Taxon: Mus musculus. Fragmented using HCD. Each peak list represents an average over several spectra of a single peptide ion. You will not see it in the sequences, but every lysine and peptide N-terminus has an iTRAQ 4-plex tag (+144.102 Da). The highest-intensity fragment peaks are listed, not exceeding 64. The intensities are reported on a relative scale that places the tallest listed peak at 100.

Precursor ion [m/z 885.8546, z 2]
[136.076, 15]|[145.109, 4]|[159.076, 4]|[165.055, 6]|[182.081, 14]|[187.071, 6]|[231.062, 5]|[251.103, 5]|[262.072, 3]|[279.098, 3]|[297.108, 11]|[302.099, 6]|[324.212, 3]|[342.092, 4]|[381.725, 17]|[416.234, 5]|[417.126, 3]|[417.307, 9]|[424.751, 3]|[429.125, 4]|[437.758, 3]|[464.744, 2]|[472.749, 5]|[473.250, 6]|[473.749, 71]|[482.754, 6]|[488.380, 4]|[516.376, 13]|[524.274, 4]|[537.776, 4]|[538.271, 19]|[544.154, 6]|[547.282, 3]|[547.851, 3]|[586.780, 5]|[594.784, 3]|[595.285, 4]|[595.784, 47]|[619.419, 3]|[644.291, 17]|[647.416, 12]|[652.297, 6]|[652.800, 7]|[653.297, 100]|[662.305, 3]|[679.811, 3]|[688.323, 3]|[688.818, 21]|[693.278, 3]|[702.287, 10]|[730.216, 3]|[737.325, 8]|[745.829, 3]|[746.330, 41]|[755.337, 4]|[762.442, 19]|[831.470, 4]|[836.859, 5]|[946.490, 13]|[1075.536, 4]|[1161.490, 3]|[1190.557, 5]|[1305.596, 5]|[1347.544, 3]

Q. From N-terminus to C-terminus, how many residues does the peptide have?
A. 12 residues.

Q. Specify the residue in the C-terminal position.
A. Tyrosine [Y].

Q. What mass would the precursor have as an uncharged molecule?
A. In daltons, 1769.695, from (m/z − 1.00728) × 2.

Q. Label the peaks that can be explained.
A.
mz,ion
182.081,y_1 +Y
297.108,y_2 +D
417.307,b_1 +K
516.376,b_2 +V
647.416,b_3 +M
762.442,b_4 +D
702.287,b_9^2
279.098,y_2-H2O
831.470,b_5-H3PO4
946.490,b_6-H3PO4
473.749,b_6-H3PO4^2
1075.536,b_7-H3PO4
538.271,b_7-H3PO4^2
1190.557,b_8-H3PO4
595.784,b_8-H3PO4^2
1305.596,b_9-H3PO4
653.297,b_9-H3PO4^2
693.278,b_9-H2O^2
688.818,b_10-H3PO4^2
746.330,b_11-H3PO4^2
488.380,a_2
619.419,a_3
836.859,prec-H3PO4^2
159.076,int. DA-CO
187.071,int. DA
231.062,int. DD
302.099,int. DDA
417.126,int. DDAD
136.076,Y immonium
145.109,tag ion

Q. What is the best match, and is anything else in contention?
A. KVMDS[Phospho]DEDDADY (0.99)